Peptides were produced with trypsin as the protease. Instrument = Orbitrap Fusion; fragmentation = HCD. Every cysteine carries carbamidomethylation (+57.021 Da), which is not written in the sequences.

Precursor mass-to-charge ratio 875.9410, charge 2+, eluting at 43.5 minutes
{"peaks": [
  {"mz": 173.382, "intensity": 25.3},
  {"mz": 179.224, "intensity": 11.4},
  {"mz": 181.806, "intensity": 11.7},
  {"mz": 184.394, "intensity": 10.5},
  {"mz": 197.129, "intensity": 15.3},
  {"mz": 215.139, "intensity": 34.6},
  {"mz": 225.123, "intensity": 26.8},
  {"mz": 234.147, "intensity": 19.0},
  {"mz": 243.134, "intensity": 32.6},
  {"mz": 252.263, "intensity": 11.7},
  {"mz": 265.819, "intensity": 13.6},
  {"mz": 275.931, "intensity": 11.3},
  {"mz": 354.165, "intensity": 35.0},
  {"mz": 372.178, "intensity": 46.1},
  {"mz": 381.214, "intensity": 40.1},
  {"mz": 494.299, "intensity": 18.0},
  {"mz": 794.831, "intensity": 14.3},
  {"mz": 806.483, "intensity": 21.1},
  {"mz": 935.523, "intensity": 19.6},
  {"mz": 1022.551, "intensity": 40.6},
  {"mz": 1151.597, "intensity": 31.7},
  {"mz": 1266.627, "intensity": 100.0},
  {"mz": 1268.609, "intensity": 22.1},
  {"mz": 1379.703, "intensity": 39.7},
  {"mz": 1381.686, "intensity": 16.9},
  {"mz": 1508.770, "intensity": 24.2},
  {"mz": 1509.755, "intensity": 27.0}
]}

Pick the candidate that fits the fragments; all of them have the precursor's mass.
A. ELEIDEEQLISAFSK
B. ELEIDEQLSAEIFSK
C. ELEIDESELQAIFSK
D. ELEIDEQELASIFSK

C

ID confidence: firm
Identified fragments: 234.147 y2 +SK; 381.214 y3 +F; 494.299 y4 +I; 806.483 y7 +LQA; 935.523 y8 +E; 1022.551 y9 +S; 1151.597 y10 +E; 1266.627 y11 +D; 1379.703 y12 +I; 1508.770 y13 +E; 243.134 b2 +EL; 372.178 b3 +E; 225.123 b2-H2O; 354.165 b3-H2O; 215.139 a2